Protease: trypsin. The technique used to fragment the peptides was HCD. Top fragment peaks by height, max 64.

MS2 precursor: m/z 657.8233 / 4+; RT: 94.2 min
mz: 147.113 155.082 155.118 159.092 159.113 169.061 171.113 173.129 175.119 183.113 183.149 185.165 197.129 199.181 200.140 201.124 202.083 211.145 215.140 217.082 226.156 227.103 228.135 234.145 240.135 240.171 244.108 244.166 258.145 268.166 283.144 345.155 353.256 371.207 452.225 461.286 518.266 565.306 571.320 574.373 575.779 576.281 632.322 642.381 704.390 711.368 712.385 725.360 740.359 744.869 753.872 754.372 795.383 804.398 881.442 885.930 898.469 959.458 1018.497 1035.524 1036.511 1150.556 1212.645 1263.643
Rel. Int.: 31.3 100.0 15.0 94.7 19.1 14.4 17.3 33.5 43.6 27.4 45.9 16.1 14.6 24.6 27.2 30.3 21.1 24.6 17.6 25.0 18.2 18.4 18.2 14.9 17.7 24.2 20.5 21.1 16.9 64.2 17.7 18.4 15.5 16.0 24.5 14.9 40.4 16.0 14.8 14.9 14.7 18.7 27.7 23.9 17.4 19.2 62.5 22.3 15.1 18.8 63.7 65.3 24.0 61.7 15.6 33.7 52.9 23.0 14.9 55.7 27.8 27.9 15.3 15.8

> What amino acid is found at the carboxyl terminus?
K (lysine).

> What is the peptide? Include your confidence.
GPLINSEFYTGWLDHWGQRHSK
Confidence in the match: 0.99

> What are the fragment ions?
y1 +K (147.113) | y2 +S (234.145) | y3 +H (371.207) | y6 +GQR (712.385) | y7 +W (898.469) | y8 +H (1035.524) | y8^2 (518.266) | y9 +D (1150.556) | y9^2 (575.779) | y10 +L (1263.643) | y10^2 (632.322) | y11^2 +W (725.360) | y12^2 +G (753.872) | y13^2 +T (804.398) | y14^2 +Y (885.930) | y15^2 +F (959.458) | b2 +GP (155.082) | b3 +L (268.166) | b7 (711.368) | y7-17 (881.442) | y8-17 (1018.497) | y12-18^2 (744.869) | y13-18^2 (795.383) | a3 (240.171) | internal-PL-28 (183.149) | internal-IN-28 (200.140) | internal-NS (202.083) | internal-PL (211.145) | internal-SE (217.082) | internal-IN (228.135) | internal-GW (244.108) | internal-TGW (345.155) | imm. W (159.092) | y9^2 M+1 (576.281) | y12^2 M+1 (754.372)

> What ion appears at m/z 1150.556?
Peak at m/z 1150.556, assigned y9: the last 9 residues (DHWGQRHSK), charge 1+.

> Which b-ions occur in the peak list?
b2, b3 and b7.

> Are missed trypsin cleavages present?
n = 1; after R19.